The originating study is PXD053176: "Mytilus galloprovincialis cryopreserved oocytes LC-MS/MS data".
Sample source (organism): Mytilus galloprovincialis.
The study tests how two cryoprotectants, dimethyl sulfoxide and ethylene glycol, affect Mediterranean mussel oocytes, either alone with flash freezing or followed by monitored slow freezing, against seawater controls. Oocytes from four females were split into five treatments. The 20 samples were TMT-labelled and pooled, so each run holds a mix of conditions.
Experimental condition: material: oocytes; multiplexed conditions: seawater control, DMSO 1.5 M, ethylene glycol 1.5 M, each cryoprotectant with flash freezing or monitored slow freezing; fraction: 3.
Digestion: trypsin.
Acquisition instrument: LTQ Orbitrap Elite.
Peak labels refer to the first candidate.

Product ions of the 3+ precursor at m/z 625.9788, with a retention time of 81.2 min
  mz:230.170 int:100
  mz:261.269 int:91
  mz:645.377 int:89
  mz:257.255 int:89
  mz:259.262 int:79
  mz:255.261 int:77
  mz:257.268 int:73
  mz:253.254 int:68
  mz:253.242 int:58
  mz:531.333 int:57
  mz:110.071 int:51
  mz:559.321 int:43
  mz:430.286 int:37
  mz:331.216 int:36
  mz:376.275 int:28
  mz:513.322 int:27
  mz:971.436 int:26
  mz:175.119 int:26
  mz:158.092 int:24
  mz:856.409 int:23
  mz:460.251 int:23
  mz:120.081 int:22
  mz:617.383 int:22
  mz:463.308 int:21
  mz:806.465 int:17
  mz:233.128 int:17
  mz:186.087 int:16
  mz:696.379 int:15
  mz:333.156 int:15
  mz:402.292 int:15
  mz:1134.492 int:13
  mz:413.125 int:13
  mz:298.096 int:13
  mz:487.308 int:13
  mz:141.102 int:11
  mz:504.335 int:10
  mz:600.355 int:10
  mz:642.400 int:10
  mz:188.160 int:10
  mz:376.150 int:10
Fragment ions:
175.119	y1+
460.251	y4+
559.321	y5+
696.379	y6+
856.409	y7+
971.436	y8+
1134.492	y9+
331.216	b1+
430.286	b2+
531.333	b3+
645.377	b4+
158.092	y1-NH3+
513.322	b3-H2O+
402.292	a2+
617.383	a4+
376.150	int PYD
413.125	int DC[+57.0215]H
110.071	imm(H)
230.170	whole tag
Leading candidate: [+229.1629]-TVTNPYDC[+57.0215]HVEGVR
Posterior probability: 0.99
Not ruled out: none found
PTMs: a TMT 6/10/11-plex tag on the N-terminus and carbamidomethylation on C8
Formula: C77[13C]4H127N22[15N]O26S
Calculated monoisotopic mass: 1874.9148 Da
Mass error: -0.1 ppm
Intensity explained: 47%
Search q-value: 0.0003
From protein: DNA polymerase delta subunit 2 (MGAL_10B021294, A0A8B6C0H5)
Precursor neutral mass: 1874.915 Da
Order not fixed by the main ion series: E11-V13